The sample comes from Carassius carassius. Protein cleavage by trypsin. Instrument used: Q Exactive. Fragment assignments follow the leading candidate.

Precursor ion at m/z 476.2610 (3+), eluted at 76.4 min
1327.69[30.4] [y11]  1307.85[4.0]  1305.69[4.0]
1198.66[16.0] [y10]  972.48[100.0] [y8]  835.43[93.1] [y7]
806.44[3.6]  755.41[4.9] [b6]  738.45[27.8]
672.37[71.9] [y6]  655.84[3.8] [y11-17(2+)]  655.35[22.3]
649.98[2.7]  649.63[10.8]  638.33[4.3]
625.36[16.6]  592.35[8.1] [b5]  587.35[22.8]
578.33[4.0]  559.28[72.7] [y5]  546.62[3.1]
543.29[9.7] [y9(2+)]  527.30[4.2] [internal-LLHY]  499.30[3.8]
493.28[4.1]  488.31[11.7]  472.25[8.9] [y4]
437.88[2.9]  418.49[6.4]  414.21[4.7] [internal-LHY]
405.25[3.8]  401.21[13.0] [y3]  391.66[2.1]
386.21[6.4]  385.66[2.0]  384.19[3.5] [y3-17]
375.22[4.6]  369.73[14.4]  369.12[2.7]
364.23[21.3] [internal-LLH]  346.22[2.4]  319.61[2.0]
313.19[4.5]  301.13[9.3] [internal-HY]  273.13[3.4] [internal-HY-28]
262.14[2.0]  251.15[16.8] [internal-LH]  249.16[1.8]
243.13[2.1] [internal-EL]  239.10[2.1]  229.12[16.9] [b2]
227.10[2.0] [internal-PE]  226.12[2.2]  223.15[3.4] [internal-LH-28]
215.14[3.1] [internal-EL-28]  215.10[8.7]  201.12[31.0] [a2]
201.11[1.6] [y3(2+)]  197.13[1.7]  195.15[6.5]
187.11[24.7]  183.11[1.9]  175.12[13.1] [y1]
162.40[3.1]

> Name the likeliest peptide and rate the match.
VELLHYISAPER
Estimated probability: 0.99

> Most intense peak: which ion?
Ion: y8. m/z: 972.48. Corresponds to the last 8 residues (HYISAPER), charge 1+.

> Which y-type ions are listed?
y1, y3, y4, y5, y6, y7, y8, y9, y10 and y11.

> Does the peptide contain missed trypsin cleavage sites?
Missed sites: 0.

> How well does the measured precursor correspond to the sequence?
The error is -0.3 ppm, given a calculated m/z of 476.2611.